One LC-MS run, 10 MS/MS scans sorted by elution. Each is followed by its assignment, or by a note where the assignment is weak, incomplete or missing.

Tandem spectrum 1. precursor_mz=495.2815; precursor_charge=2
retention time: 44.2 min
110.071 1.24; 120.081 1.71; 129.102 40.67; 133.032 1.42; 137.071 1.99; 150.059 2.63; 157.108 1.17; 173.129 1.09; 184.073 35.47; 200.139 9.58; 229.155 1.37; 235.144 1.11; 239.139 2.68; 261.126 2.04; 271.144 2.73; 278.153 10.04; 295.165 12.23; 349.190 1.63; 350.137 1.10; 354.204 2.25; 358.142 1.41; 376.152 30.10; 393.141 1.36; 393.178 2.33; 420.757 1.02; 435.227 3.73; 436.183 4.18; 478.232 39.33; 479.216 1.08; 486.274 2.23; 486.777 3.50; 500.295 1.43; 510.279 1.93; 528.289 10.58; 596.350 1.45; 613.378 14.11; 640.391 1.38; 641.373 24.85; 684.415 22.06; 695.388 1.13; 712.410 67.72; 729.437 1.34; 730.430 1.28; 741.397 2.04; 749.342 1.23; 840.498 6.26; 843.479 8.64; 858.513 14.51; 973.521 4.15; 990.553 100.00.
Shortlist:
1) KQRDLAKM - 60%
2) RNLGSIAKM - 25%
Another sequence also explains some of the peaks.
Fragment matches (best match): b6 712.410, b5 641.373, a6 684.415, a5 613.378, b4 528.289, y2 278.153, b7 840.498, y1 150.059, p-H2O++ 486.274, y2-NH3 261.126, b4-H2O 510.279, y3 349.190, a4 500.295, b6-NH3 695.388, b7++ 420.757

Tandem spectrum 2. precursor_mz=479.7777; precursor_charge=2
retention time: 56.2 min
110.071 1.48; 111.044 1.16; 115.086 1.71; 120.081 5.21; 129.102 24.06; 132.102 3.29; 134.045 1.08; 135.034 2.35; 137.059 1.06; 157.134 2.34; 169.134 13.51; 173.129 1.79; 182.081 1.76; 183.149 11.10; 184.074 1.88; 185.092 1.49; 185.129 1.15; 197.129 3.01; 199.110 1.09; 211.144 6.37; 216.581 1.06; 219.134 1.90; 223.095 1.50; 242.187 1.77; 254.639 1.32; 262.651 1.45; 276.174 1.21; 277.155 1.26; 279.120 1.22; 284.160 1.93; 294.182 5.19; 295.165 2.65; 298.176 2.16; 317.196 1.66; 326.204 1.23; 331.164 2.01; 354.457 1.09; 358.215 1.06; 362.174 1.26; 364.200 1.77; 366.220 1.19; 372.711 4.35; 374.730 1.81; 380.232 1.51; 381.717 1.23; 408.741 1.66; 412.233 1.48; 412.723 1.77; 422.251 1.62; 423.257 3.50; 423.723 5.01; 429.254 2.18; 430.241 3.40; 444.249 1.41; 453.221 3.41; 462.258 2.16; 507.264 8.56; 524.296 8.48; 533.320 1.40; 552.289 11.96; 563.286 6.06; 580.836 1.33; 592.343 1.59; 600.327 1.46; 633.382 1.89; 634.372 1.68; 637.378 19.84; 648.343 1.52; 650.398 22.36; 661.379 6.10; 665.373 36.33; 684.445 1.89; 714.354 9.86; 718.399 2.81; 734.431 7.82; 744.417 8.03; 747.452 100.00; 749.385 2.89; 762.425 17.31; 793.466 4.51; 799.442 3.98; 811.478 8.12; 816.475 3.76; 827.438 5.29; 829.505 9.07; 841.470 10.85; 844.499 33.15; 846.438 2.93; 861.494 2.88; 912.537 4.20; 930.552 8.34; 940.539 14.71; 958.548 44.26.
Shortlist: not identified

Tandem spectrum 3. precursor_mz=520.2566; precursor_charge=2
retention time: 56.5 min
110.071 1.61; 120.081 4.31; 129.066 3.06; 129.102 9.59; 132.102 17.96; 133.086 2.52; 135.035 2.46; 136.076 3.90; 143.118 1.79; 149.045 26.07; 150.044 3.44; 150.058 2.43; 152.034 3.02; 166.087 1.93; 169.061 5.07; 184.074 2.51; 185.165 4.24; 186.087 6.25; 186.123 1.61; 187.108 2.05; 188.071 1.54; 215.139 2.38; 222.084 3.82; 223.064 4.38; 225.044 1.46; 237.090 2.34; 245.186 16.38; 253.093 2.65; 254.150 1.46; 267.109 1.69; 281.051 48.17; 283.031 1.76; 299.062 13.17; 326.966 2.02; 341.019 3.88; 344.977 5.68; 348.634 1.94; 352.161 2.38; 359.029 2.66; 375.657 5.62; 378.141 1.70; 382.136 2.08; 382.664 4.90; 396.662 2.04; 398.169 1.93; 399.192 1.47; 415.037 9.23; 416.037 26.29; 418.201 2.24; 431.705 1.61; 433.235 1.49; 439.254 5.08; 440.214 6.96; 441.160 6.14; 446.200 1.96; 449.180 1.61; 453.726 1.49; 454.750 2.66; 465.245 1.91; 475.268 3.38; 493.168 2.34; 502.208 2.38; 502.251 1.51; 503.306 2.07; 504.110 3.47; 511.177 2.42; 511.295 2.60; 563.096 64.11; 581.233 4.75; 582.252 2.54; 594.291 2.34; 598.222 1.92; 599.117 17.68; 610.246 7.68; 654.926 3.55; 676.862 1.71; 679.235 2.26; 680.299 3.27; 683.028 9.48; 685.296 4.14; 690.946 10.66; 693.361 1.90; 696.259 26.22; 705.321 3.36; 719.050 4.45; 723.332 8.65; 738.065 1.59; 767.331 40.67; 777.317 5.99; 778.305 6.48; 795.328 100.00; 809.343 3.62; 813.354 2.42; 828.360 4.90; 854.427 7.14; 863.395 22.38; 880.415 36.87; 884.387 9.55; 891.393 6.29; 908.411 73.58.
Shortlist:
1) GQEEHDVLL - 85%
Molecular formula: C44H70N12O17; Calculated mass: 1038.4982 Da; Bond coverage: 5 of 8; Residues whose order the peaks leave open: G1-Q2, E3-H5
Fragment matches: b7 795.328, b8 908.411, a7 767.331, a8 880.415, b6 696.259, y1 132.102, y2 245.186, y7 854.427, b7-NH3 778.305, b8-NH3 891.393, b2 186.087, b7-H2O 777.317, b2-NH3 169.061, b5 581.233, int EEHD 511.177, int HDV 352.161, b6-NH3 679.235, int EHD 382.136, b8-NH3++ 446.200, b6++ 348.634, b7++ 398.169, int HDVL 465.245, immonium H 110.071

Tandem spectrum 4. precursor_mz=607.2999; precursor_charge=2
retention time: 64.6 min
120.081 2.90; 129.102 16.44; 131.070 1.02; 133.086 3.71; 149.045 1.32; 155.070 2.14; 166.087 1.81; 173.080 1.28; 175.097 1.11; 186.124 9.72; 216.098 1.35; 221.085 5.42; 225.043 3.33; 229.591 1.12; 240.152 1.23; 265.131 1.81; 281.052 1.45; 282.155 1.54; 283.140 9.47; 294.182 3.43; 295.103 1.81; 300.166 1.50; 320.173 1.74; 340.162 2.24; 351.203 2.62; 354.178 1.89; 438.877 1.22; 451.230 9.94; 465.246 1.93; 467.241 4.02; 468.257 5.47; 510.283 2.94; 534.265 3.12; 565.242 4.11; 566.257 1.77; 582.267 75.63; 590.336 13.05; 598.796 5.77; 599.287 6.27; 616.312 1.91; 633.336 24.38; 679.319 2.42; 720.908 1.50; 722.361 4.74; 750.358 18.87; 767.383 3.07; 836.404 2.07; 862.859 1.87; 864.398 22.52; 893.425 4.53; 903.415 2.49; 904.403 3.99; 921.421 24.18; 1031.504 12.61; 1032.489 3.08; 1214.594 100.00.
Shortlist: none found
Some peaks fit a peptide that may have been co-isolated: RYFDPANGKF, charge 2, m/z 607.80; its peaks: y1 166.087, y2 294.182, b2 320.173, y3 351.203, y4 465.246, b3 467.241, b4 582.267, y6 633.336, b5 679.319, b6 750.358, b7 864.398, b8 921.421

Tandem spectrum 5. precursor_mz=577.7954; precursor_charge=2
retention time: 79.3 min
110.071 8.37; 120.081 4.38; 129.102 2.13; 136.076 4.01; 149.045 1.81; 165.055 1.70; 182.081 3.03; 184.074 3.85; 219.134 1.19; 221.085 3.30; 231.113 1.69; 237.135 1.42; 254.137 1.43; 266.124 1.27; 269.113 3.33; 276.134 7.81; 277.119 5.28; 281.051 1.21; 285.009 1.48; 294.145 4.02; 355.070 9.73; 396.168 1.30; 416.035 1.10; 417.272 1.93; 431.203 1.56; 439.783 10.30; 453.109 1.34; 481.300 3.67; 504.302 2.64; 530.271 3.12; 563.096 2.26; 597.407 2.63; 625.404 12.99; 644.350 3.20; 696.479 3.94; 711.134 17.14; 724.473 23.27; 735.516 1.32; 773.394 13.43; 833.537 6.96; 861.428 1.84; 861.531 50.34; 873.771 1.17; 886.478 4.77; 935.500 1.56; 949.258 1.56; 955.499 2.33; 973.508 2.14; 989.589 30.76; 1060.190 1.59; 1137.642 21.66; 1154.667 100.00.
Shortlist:
1) RYPNIELSY - 80%
Fragment matches: b6 773.394, b7 886.478, immonium Y 136.076, y2 269.113, b5 644.350, y1 182.081, b8-H2O 955.499, b8 973.508
Further peaks fit a co-eluting peptide: RLILEVHQF, charge 2, m/z 577.84; its peaks: y2 294.145, y3 431.203, y4 530.271, b5 625.404, b6 724.473, b7 861.531, b8 989.589

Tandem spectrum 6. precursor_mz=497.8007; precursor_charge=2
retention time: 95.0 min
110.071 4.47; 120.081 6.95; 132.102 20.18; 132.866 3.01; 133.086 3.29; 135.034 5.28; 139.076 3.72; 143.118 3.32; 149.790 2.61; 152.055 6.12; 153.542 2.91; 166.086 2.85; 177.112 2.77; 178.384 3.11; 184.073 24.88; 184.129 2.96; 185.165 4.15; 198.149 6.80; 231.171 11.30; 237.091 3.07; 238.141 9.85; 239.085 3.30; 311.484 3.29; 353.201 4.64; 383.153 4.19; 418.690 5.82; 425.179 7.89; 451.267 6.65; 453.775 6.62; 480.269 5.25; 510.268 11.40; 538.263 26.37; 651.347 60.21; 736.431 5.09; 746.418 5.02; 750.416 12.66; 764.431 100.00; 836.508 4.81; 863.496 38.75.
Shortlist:
1) AESHIILVL - 85%
Molecular formula: C46H79N11O13; Calculated mass: 993.5859 Da; Bond coverage: 5 of 8; Residues whose order the peaks leave open: A1-H4
Fragment matches: b7 764.431, b6 651.347, b8 863.496, b5 538.263, y1 132.102, a5 510.268, y2 231.171, b4 425.179, int SHII 451.267, b7-H2O 746.418, immonium H 110.071

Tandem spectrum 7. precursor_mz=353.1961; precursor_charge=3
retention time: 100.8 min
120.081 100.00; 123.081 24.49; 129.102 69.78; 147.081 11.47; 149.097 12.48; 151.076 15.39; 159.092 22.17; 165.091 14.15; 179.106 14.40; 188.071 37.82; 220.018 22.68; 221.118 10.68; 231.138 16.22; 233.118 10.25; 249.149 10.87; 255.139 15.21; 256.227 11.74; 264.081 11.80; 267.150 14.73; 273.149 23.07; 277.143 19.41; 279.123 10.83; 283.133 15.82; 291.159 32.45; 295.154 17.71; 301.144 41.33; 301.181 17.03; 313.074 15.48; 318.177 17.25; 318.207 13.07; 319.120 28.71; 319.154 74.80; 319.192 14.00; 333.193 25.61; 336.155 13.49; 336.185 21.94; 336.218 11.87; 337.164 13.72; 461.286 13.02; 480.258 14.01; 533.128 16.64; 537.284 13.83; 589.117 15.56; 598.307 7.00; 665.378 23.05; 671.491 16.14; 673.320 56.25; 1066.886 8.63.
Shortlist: no peptide assigned

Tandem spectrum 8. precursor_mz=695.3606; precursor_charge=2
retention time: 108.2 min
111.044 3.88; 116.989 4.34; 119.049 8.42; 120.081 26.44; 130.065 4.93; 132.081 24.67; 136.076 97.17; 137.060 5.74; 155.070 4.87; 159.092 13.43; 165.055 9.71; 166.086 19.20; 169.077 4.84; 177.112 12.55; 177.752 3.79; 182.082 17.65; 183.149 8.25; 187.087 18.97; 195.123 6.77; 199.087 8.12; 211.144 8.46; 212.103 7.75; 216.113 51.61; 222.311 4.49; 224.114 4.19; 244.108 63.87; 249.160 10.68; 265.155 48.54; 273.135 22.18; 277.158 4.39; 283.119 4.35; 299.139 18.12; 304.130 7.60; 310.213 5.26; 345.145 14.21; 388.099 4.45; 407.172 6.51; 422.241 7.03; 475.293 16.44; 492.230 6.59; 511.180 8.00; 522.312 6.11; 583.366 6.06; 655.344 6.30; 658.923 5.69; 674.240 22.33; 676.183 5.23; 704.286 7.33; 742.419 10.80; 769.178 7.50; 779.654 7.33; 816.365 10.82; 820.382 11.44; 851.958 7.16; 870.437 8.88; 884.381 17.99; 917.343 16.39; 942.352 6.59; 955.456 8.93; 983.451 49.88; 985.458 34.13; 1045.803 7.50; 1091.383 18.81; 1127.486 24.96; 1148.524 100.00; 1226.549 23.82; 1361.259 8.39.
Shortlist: no confident match
Some peaks fit a peptide that may have been co-isolated: GWYDEEHPLVF, charge 2, m/z 696.32; its peaks: y1 166.086, b2 244.108, y2 265.155, b3 407.172, y4 475.293, y7 870.437, b7 917.343, y8 985.458, b9 1127.486, y9 1148.524, b10 1226.549

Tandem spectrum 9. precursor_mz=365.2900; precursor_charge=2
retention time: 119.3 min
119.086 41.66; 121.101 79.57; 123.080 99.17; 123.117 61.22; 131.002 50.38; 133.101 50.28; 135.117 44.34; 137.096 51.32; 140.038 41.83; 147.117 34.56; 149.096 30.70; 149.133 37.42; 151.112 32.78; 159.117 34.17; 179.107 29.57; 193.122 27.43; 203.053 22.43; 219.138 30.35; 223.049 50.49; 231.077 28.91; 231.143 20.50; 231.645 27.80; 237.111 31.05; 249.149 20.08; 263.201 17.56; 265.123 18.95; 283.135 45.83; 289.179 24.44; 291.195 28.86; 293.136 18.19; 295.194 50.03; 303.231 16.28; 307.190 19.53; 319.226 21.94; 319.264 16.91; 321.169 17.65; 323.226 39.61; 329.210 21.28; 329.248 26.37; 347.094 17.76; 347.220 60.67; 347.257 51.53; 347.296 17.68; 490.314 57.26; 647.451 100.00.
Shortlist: unknown

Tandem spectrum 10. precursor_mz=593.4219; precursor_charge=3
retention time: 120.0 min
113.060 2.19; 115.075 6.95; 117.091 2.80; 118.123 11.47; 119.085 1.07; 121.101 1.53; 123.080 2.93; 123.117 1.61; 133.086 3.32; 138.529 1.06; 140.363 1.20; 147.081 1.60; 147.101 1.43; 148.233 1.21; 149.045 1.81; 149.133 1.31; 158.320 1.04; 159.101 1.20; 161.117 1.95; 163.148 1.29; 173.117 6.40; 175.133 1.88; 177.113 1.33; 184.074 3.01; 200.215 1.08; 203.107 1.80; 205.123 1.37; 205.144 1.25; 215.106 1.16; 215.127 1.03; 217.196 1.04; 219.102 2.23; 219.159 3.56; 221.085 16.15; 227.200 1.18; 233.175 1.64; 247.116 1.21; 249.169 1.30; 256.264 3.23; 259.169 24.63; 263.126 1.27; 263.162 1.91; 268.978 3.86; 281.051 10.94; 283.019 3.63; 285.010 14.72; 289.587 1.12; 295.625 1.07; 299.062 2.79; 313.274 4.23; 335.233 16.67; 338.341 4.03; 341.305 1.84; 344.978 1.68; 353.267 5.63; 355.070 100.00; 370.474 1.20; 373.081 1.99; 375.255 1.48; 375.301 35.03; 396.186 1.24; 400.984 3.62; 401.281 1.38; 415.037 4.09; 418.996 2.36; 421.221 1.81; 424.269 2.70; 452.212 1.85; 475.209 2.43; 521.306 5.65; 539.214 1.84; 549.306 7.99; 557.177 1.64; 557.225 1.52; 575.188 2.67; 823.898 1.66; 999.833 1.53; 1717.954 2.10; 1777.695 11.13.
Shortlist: unknown

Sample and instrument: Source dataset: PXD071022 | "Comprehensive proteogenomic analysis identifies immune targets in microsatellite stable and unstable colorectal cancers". Sample origin: Homo sapiens. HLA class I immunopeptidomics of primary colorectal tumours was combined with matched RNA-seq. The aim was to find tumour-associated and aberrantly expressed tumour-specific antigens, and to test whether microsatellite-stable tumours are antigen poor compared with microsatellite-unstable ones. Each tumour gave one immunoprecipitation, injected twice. Sample conditions: material: primary tumor tissue (colon); clinical group: mucinous adenocarcinoma; extract: HLA class I peptides (W6/32 immunoprecipitation). Proteolytic digestion was not part of the sample preparation. Source instrument: Orbitrap Ascend.